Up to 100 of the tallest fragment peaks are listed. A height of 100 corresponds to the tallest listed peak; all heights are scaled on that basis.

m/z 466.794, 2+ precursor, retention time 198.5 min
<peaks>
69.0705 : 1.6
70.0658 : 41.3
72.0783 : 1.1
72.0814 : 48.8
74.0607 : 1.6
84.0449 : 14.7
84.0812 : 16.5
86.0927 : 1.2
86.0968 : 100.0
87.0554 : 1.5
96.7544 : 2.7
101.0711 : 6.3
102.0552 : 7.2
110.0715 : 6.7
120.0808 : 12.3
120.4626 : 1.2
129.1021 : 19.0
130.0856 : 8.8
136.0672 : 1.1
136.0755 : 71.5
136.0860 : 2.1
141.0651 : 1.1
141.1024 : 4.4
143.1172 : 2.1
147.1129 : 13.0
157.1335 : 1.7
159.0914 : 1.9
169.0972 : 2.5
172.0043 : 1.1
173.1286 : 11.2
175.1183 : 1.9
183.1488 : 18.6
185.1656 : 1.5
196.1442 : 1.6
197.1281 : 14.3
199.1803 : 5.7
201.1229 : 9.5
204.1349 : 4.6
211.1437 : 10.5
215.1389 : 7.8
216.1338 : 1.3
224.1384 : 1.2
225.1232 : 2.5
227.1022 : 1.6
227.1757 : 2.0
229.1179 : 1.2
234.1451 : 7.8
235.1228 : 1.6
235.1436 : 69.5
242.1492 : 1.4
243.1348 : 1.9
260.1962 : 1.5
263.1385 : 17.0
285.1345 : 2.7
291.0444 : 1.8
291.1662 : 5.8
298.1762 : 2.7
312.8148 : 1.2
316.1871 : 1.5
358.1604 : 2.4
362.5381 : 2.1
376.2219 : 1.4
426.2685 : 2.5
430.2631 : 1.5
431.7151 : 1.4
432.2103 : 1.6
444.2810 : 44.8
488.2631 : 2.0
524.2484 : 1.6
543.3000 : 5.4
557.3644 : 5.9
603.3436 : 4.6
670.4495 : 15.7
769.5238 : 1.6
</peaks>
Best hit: YVLLPLSK 99%
Modified residues: none
Molecular formula: C46H77N9O11
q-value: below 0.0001
Matched peaks: y1 (147.1129), y2 (234.1451), y4 (444.2810), y5 (557.3644), y6 (670.4495), y7 (769.5238), b2 (263.1385), b3 (376.2219), y1-H2O (129.1021), y1-NH3 (130.0856), y2-H2O (216.1338), y4-H2O (426.2685), a2 (235.1436), int(LS-CO) (173.1286), int(LP-CO) (183.1488), int(LL-CO) (199.1803), int(LS) (201.1229), int(LP) (211.1437), int(LL) (227.1757), int(PLS) (298.1762), immonium P (70.0658), immonium V (72.0814), immonium K-NH3 (84.0812), immonium L/I (86.0968), immonium Y (136.0755)

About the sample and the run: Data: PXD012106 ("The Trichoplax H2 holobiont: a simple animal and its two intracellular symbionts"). The biological source of the sample is Trichoplax sp. H2. The protease used was trypsin. Fragment spectra were generated by HCD and measured on Q Exactive.